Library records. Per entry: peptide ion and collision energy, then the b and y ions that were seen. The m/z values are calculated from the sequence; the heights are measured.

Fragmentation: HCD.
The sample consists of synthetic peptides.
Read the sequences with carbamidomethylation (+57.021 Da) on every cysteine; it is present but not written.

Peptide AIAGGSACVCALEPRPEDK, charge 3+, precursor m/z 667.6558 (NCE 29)
147.113 : 3 = y1 | 185.128 : 33 = b2 | 256.166 : 5 = b3 | 262.140 : 4 = y2 | 371.198 : 2 = y6(2+) | 488.235 : 3 = y4 | 607.795 : 6 = y10(2+) | 657.330 : 7 = y11(2+)
737.345 : 20 = y12(2+) | 741.389 : 36 = y6 | 772.863 : 14 = y13(2+) | 816.379 : 7 = y14(2+) | 844.890 : 16 = y15(2+) | 870.432 : 14 = y7 | 873.401 : 40 = y16(2+) | 908.919 : 100 = y17(2+)
947.407 : 2 = b10 | 983.516 : 9 = y8 | 1054.553 : 8 = y9 | 1214.583 : 22 = y10 | 1313.652 : 7 = y11 | 1473.682 : 4 = y12

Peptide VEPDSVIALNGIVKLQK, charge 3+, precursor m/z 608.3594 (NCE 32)
147.113 : 20 = y1 | 229.118 : 73 = b2 | 275.171 : 8 = y2 | 308.213 : 1 = y5(2+) | 326.171 : 3 = b3 | 364.755 : 2 = y6(2+) | 388.255 : 16 = y3 | 393.266 : 5 = y7(2+)
450.287 : 12 = y8(2+) | 506.829 : 10 = y9(2+) | 516.350 : 22 = y4 | 542.348 : 18 = y10(2+) | 598.890 : 31 = y11(2+) | 615.419 : 31 = y5 | 648.424 : 9 = y12(2+) | 691.940 : 29 = y13(2+)
728.503 : 7 = y6 | 749.454 : 24 = y14(2+) | 785.524 : 31 = y7 | 797.980 : 100 = y15(2+) | 811.420 : 4 = b8 | 899.567 : 40 = y8 | 1012.651 : 21 = y9 | 1083.688 : 37 = y10
1196.772 : 21 = y11

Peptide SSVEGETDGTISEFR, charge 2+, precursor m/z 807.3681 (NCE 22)
175.071 : 6 = b2 | 175.119 : 8 = y1 | 274.140 : 13 = b3 | 322.187 : 19 = y2 | 403.182 : 36 = b4 | 451.230 : 10 = y3 | 460.204 : 8 = b5 | 538.262 : 52 = y4
589.246 : 18 = b6 | 606.281 : 3 = y11(2+) | 651.346 : 21 = y5 | 670.802 : 33 = y12(2+) | 690.294 : 11 = b7 | 720.336 : 45 = y13(2+) | 752.394 : 13 = y6 | 763.852 : 5 = y14(2+)
805.321 : 15 = b8 | 809.415 : 42 = y7 | 862.342 : 3 = b9 | 924.442 : 44 = y8 | 963.390 : 7 = b10 | 1025.490 : 84 = y9 | 1076.474 : 8 = b11 | 1154.532 : 24 = y10
1163.506 : 3 = b12 | 1211.554 : 100 = y11 | 1292.549 : 3 = b13 | 1340.596 : 46 = y12 | 1439.665 : 5 = y13

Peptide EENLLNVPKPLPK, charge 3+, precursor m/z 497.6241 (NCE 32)
147.113 : 4 = y1 | 244.166 : 29 = y2 | 259.092 : 5 = b2 | 340.229 : 21 = y6(2+) | 357.250 : 1 = y3 | 373.135 : 2 = b3 | 389.763 : 10 = y7(2+) | 446.784 : 21 = y8(2+)
454.302 : 27 = y4 | 486.219 : 2 = b4 | 503.326 : 54 = y9(2+) | 559.868 : 17 = y10(2+) | 582.397 : 4 = y5 | 616.890 : 13 = y11(2+) | 679.450 : 100 = y6 | 778.519 : 13 = y7
892.561 : 20 = y8 | 1005.646 : 7 = y9

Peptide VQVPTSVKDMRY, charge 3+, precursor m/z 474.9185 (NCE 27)
182.081 : 5 = y1 | 228.134 : 44 = b2 | 327.203 : 5 = b3 | 356.676 : 1 = y5(2+) | 449.726 : 3 = y7(2+) | 469.223 : 22 = y3 | 500.250 : 6 = y8(2+) | 548.776 : 100 = y9(2+)
584.250 : 6 = y4 | 598.311 : 90 = y10(2+) | 662.340 : 15 = y11(2+) | 712.345 : 10 = y5 | 811.413 : 3 = y6 | 898.445 : 6 = y7 | 999.493 : 8 = y8 | 1096.546 : 15 = y9

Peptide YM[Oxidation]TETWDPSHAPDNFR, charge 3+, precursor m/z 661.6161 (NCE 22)
311.106 : 27 = b2 | 412.154 : 4 = b3 | 428.707 : 5 = y7(2+) | 436.230 : 2 = y3 | 520.749 : 37 = y9(2+) | 541.196 : 3 = b4 | 578.263 : 5 = y10(2+) | 632.751 : 2 = b10(2+)
642.244 : 2 = b5 | 648.310 : 13 = y5 | 668.269 : 4 = b11(2+) | 671.302 : 9 = y11(2+) | 719.347 : 5 = y6 | 721.826 : 20 = y12(2+) | 786.347 : 14 = y13(2+) | 836.871 : 100 = y14(2+)
910.389 : 7 = y15(2+) | 943.350 : 5 = b7 | 1040.491 : 2 = y9

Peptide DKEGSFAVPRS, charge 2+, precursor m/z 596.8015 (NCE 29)
106.050 : 5 = y1 | 244.129 : 47 = b2 | 262.151 : 1 = y2 | 359.204 : 66 = y3 | 373.172 : 45 = b3 | 430.193 : 10 = b4 | 458.272 : 22 = y4 | 517.225 : 8 = b5
529.309 : 37 = y5 | 539.288 : 38 = y10(2+) | 544.280 : 18 = b10(2+) | 664.294 : 4 = b6 | 676.378 : 34 = y6 | 735.331 : 5 = b7 | 763.410 : 18 = y7 | 820.431 : 99 = y8
834.399 : 14 = b8 | 949.474 : 100 = y9

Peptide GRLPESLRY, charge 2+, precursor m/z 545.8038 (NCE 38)
182.081 : 10 = y1 | 214.130 : 43 = b2 | 320.674 : 4 = b6(2+) | 327.214 : 15 = b3 | 338.182 : 4 = y2 | 382.701 : 27 = y6(2+) | 439.243 : 2 = y7(2+) | 451.266 : 4 = y3
455.267 : 21 = b8(2+) | 517.293 : 3 = y8(2+) | 538.298 : 32 = y4 | 553.309 : 35 = b5 | 640.341 : 41 = b6 | 667.341 : 17 = y5 | 753.425 : 22 = b7 | 764.394 : 100 = y6
877.478 : 34 = y7